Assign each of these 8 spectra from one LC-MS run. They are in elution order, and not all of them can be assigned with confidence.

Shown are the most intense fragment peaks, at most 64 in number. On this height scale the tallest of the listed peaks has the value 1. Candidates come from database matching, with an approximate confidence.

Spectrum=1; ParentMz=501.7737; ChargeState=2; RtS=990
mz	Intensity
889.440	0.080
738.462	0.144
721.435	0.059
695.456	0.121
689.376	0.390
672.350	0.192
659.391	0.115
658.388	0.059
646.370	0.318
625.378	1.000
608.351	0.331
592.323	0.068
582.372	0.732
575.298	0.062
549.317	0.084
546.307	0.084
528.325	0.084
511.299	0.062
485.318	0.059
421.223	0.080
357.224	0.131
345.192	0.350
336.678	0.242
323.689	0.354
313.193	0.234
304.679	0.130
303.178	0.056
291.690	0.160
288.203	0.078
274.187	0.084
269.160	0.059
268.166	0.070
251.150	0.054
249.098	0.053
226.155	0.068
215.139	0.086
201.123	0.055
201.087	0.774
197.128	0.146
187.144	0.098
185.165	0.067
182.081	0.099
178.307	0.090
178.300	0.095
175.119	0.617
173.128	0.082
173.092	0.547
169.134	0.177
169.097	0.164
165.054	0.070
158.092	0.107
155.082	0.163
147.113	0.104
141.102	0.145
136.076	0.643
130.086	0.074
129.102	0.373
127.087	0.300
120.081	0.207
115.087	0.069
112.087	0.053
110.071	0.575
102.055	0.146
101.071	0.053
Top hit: AEIPK[Carbamyl]M[Oxidation]VR
How sure: 0.90
Molecular formula: C42H75N13O13S | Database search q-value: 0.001
Assignments: 625.38 is y5-CH4SO; 201.09 is b2; 175.12 is y1; 173.09 is a2; 689.38 is y5; 345.19 is y5²⁺; 336.68 is y5-NH3²⁺; 313.19 is y5-CH4SO²⁺; 672.35 is y5-NH3; 102.06 is immonium E; 738.46 is y6-CH4SO; 357.22 is y3-CH4SO; 158.09 is y1-NH3; 528.33 is y4-CH4SO; 274.19 is y2; 421.22 is y3; 592.32 is y4; 575.30 is y4-NH3; 112.09 is immonium R-NH3

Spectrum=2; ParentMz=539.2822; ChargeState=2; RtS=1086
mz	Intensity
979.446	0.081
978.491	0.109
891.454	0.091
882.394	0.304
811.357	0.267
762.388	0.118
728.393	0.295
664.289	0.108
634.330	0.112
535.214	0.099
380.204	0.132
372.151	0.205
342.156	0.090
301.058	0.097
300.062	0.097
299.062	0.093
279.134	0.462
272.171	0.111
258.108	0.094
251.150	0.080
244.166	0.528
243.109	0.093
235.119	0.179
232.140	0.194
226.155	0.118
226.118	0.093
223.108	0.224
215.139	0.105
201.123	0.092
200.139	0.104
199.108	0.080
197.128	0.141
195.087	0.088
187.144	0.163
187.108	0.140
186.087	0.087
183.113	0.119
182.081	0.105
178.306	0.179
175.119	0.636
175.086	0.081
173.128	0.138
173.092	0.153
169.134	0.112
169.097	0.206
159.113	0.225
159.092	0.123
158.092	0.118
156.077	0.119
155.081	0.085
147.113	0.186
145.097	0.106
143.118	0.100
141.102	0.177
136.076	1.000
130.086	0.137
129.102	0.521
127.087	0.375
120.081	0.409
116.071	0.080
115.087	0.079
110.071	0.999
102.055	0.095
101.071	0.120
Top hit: VSYGGQEIPK
How sure: 0.99
Molecular formula: C48H76N12O16 | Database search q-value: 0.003
Assignments: 136.08 is immonium Y; 244.17 is y2; 129.10 is y1-H2O; 728.39 is y7; 159.11 is a2; 169.10 is b2-H2O; 372.15 is GGQE internal; 147.11 is y1; 187.11 is b2; 130.09 is y1-NH3; 101.07 is immonium Q; 226.16 is y2-H2O; 978.49 is y9; 102.06 is immonium E; 243.11 is GGQ internal; 891.45 is y8

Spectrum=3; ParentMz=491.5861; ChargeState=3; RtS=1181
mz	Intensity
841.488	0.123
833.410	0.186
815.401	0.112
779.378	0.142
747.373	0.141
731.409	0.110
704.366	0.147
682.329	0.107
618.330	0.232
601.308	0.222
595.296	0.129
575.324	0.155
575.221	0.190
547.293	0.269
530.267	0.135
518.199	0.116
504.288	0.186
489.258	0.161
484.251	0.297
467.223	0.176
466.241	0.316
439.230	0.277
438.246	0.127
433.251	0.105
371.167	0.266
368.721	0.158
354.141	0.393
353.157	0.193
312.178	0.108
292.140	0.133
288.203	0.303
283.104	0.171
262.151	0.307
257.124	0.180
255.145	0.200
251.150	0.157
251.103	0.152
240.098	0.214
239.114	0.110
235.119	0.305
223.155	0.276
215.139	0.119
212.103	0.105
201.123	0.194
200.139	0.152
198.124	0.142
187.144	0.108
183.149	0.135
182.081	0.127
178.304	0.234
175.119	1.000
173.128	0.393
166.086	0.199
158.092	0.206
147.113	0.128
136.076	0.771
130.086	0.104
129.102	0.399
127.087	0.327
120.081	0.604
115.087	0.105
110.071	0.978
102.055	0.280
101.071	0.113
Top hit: QQNIIEEANK[Carbamyl]SR
How sure: 0.90
Molecular formula: C59H101N21O23 | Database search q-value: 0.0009
Assignments: 175.12 is y1; 354.14 is b3-NH3; 466.24 is b4-H2O; 262.15 is y2; 484.25 is b4; 102.06 is immonium E; 547.29 is y4; 371.17 is b3; 618.33 is y5; 601.31 is y5-NH3; 240.10 is b2-NH3; 158.09 is y1-NH3; 353.16 is b3-H2O; 257.12 is b2; 467.22 is b4-NH3; 747.37 is y6; 530.27 is y4-NH3; 101.07 is a1; 239.11 is b2-H2O; 433.25 is y3

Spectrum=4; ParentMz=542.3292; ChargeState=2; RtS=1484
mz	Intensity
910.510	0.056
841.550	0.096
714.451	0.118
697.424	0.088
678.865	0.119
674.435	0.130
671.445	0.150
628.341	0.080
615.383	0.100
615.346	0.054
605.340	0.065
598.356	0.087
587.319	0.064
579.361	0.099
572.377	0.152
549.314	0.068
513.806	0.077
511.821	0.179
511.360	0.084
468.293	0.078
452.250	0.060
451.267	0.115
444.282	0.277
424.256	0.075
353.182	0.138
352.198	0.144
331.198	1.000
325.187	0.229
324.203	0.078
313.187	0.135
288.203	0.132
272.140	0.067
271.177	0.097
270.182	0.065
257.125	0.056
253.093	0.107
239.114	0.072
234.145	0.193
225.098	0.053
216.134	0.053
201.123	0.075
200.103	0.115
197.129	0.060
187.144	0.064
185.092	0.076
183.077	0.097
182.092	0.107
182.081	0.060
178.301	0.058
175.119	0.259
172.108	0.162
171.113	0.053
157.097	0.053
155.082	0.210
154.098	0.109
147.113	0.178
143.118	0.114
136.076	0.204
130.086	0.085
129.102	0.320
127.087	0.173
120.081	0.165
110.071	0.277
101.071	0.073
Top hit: QAGLVK[Carbamyl]LPSK
How sure: 0.90
Molecular formula: C48H86N14O14 | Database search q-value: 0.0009
Assignments: 331.20 is y3; 129.10 is y1-H2O; 444.28 is y4; 234.15 is y2; 147.11 is y1; 172.11 is a2; 352.20 is b4-H2O; 353.18 is b4-NH3; 313.19 is y3-H2O; 714.45 is y6; 451.27 is b5-H2O; 200.10 is b2; 143.12 is GL-CO internal; 182.09 is b2-H2O; 615.38 is y5; 271.18 is VK[Carbamyl] internal; 183.08 is b2-NH3; 697.42 is y6-NH3; 598.36 is y5-NH3; 130.09 is y1-NH3; 185.09 is PS internal; 101.07 is a1; 239.11 is b3-H2O; 270.18 is GLV internal; 452.25 is b5-NH3; 257.13 is b3; 171.11 is GL internal; 157.10 is PS-CO internal; 216.13 is y2-H2O

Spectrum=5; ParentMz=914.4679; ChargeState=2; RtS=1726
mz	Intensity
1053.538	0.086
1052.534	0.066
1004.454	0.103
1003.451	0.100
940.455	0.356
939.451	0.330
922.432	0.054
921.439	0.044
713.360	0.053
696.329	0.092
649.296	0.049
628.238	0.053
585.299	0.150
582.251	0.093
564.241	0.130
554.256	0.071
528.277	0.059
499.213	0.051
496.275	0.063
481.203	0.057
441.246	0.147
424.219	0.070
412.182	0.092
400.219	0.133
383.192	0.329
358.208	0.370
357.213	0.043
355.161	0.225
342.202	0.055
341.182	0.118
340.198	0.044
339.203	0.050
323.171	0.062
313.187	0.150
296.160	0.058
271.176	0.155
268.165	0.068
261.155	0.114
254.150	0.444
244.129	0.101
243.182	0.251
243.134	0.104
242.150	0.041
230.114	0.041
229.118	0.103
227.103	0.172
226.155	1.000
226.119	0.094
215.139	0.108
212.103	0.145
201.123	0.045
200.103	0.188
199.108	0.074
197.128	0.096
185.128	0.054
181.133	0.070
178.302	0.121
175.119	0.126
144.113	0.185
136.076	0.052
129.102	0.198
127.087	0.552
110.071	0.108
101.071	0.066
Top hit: K[Carbamyl]VELAQLPEQGSM[Oxidation]PNK
How sure: 0.40
Competing matches: anything else (0.60)
Assignments: 254.15 is b2-NH3; 358.21 is y3; 940.46 is y9-CH4SO isotope; 939.45 is y9-CH4SO; 383.19 is b3-NH3; 243.18 is a2; 355.16 is PEQ internal; 129.10 is y1-H2O; 144.11 is a1; 271.18 is b2; 313.19 is LAQ internal; 585.30 is y6-CH4SO; 441.25 is y4-CH4SO; 400.22 is b3; 341.18 is y3-NH3; 261.16 is y2; 1004.45 is y9 isotope; 244.13 is y2-NH3; 1003.45 is y9; 412.18 is PEQG internal; 1053.54 is y10-CH4SO isotope; 101.07 is immonium Q; 1052.53 is y10-CH4SO; 496.28 is b4-NH3; 528.28 is y5-CH4SO; 342.20 is VEL internal; 713.36 is y7-CH4SO; 499.21 is PEQGS internal; 339.20 is QLP internal; 649.30 is y6; 340.20 is y3-H2O

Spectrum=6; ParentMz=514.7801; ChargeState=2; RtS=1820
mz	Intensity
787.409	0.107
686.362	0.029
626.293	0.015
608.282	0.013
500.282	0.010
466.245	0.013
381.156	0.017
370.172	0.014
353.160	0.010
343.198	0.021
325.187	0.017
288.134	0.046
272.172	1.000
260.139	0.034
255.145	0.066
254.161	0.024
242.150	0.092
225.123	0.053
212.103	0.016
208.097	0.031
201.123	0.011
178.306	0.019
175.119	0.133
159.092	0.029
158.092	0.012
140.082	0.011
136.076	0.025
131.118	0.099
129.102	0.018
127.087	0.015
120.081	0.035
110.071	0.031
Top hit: LQTWIDPR
How sure: 0.99
Molecular formula: C47H73N13O13 | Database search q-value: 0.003
Assignments: 272.17 is y2; 175.12 is y1; 787.41 is y6; 242.15 is b2; 255.15 is y2-NH3; 225.12 is b2-NH3; 288.13 is TW internal; 260.14 is TW-CO internal; 686.36 is y5; 159.09 is immonium W; 254.16 is y2-H2O; 343.20 is b3; 325.19 is b3-H2O; 370.17 is y3-NH3; 158.09 is y1-NH3; 500.28 is y4

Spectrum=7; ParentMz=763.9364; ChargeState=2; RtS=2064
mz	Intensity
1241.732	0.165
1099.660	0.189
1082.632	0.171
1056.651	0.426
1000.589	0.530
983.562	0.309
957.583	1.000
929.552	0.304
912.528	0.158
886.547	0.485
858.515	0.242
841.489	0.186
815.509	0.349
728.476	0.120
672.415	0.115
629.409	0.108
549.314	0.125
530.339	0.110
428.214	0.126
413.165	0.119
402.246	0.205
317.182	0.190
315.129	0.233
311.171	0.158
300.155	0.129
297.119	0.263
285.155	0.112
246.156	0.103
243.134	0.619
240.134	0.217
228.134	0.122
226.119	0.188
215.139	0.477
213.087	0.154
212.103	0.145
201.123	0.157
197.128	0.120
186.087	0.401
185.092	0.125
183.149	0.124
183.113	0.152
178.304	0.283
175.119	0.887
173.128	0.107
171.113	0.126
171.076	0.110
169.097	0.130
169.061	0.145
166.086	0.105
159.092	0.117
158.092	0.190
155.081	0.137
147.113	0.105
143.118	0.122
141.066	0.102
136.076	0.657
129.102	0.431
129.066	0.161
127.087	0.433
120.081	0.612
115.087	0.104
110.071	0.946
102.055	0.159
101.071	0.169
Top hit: not identified

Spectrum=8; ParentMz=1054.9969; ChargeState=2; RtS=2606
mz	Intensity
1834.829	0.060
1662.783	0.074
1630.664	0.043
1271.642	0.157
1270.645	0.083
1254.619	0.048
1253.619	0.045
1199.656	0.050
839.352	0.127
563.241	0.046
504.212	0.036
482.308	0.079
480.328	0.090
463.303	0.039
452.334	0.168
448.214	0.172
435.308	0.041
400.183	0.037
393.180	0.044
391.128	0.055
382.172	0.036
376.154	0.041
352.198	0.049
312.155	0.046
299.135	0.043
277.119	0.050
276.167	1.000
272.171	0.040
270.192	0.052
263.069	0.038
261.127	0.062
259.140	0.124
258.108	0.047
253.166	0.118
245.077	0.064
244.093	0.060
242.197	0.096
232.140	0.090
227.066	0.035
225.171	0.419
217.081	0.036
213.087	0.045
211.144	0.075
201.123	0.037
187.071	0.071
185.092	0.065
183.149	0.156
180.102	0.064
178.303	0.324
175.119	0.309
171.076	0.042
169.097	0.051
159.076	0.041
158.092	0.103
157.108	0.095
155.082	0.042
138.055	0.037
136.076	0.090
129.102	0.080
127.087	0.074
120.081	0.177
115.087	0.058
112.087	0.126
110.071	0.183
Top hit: RLPIPSNTFEDFEDGDTR
How sure: 0.90
Molecular formula: C91H137N25O33 | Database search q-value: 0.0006
Assignments: 276.17 is y2; 175.12 is y1; 120.08 is immonium F; 448.21 is y4; 452.33 is a4; 183.15 is LP-CO internal; 839.35 is y7; 112.09 is immonium R-NH3; 259.14 is y2-NH3; 253.17 is b2-NH3; 158.09 is y1-NH3; 242.20 is a2; 157.11 is y1-H2O; 480.33 is b4; 1270.65 is b11; 211.14 is LP internal; 185.09 is PS internal; 245.08 is ED internal; 270.19 is b2; 277.12 is FE internal; 1254.62 is b11-NH3 isotope; 563.24 is y5; 1253.62 is b11-NH3; 299.14 is PSN internal; 463.30 is b4-NH3; 400.18 is PSNT internal; 217.08 is DT internal; 227.07 is ED-H2O internal

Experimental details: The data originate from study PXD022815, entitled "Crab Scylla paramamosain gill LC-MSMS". Taxon: Scylla paramamosain. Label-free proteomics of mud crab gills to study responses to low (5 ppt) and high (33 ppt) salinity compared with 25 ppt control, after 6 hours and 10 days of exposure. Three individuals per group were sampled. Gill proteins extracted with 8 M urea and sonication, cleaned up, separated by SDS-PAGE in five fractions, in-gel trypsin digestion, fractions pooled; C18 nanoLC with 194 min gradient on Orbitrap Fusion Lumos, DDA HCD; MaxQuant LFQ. Cleavage enzyme: trypsin. Fragment spectra were generated by HCD and measured on Orbitrap Fusion Lumos.